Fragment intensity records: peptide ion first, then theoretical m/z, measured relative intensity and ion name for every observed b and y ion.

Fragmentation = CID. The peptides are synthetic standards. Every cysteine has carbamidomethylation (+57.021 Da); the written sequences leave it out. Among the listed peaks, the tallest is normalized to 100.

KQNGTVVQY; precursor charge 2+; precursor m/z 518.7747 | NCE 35
peak(182.081, 39) = y1
peak(257.161, 4) = b2
peak(310.140, 43) = y2
peak(314.674, 2) = b6++
peak(364.208, 28) = b7++
peak(371.204, 4) = b3
peak(409.208, 28) = y3
peak(428.225, 100) = b4
peak(508.277, 9) = y4
peak(529.273, 12) = b5
peak(609.324, 2) = y5
peak(628.341, 58) = b6
peak(666.346, 4) = y6
peak(727.410, 92) = b7
peak(780.389, 6) = y7
peak(855.468, 100) = b8

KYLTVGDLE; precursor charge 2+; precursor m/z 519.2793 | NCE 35
peak(148.060, 9) = y1
peak(261.145, 29) = y2
peak(292.166, 8) = b2
peak(376.171, 4) = y3
peak(389.211, 6) = b7++
peak(405.250, 62) = b3
peak(433.193, 55) = y4
peak(445.753, 21) = b8++
peak(506.297, 34) = b4
peak(532.261, 27) = y5
peak(605.366, 94) = b5
peak(633.309, 64) = y6
peak(662.387, 10) = b6
peak(746.393, 9) = y7
peak(777.414, 53) = b7
peak(890.498, 100) = b8

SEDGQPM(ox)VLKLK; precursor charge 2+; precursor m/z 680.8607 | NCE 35
peak(260.197, 13) = y2
peak(332.109, 2) = b3
peak(374.243, 26) = y6++
peak(388.292, 18) = y3
peak(389.130, 17) = b4
peak(422.770, 2) = y7++
peak(486.799, 27) = y8++
peak(501.376, 4) = y4
peak(515.310, 9) = y9++
peak(517.189, 5) = b5
peak(551.266, 6) = b10++
peak(572.823, 10) = y10++
peak(600.444, 13) = y5
peak(607.808, 21) = b11++
peak(614.242, 28) = b6
peak(637.345, 11) = y11++
peak(747.480, 8) = y6
peak(761.277, 6) = b7
peak(844.532, 5) = y7
peak(860.345, 3) = b8
peak(972.591, 100) = y8
peak(973.430, 29) = b9
peak(1029.613, 1) = y9
peak(1101.525, 15) = b10
peak(1214.609, 44) = b11

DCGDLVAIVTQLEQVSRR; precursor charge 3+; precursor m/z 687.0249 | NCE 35
peak(259.164, 7) = y4++
peak(276.065, 27) = b2
peak(448.113, 13) = b4
peak(561.197, 20) = b5
peak(608.344, 13) = y10++
peak(645.379, 7) = y5
peak(660.266, 27) = b6
peak(664.886, 13) = y11++
peak(700.404, 100) = y12++
peak(749.939, 80) = y13++
peak(806.481, 87) = y14++
peak(863.994, 60) = y15++

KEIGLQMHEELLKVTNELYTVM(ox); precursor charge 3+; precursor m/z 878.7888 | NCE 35
peak(265.122, 3) = y2
peak(366.169, 6) = y3
peak(529.233, 6) = y4
peak(642.317, 3) = y5
peak(654.834, 3) = b11++
peak(711.376, 11) = b12++
peak(720.394, 1) = y12++
peak(771.359, 2) = y6
peak(775.424, 12) = b13++
peak(784.916, 72) = y13++
peak(800.433, 2) = b7
peak(824.958, 10) = b14++
peak(932.503, 6) = b16++
peak(986.450, 2) = y8
peak(997.025, 16) = b17++
peak(1053.567, 38) = b18++
peak(1085.518, 2) = y9
peak(1104.058, 1) = y18++
peak(1135.099, 77) = b19++
peak(1185.622, 45) = b20++
peak(1189.111, 1) = y20++
peak(1213.613, 3) = y10
peak(1235.156, 100) = b21++
peak(1253.632, 3) = y21++
peak(1421.746, 1) = b12